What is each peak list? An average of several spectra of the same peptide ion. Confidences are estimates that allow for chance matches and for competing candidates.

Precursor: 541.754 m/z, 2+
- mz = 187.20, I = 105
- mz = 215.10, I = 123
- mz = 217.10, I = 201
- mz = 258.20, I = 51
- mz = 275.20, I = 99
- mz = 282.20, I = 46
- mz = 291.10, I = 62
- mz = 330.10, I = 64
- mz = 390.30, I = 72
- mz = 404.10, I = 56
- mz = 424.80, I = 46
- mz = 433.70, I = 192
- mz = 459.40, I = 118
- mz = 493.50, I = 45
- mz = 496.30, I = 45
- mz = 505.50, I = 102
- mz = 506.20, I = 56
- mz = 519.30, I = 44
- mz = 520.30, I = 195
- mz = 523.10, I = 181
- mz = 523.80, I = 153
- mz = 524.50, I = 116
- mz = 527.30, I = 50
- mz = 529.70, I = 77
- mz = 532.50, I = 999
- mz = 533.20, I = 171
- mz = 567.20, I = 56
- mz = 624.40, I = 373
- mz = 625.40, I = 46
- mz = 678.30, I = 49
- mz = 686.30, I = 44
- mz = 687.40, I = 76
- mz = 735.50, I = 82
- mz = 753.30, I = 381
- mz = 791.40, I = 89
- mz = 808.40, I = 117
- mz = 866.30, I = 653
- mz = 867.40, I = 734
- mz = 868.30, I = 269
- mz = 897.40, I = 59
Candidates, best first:
- SEIESFDQK	99%
Modified residues: none | Chemical formula: C46H71N11O19 | Calculated mass: 1081.4928 Da | Share of listed intensity explained: 57% | Cleavages seen: 5 of 8 | Residues whose order the peaks leave open: S1-E2, S5-F6, Q8-K9
Peaks accounted for:
mz,ion
275.20,y2
390.30,y3
624.40,y5
753.30,y6
866.30,y7
433.70,y7²⁺
217.10,b2
330.10,b3
459.40,b4
808.40,b7
258.20,y2-NH3
519.30,y4-H2O
520.30,y4-NH3
735.50,y6-H2O
532.50,p-H2O²⁺
625.40,y5 iso1

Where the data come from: This one is from Schizosaccharomyces pombe. The technique used to fragment the peptides was CID. Low-resolution MS/MS; allow 0.5 m/z on fragment masses.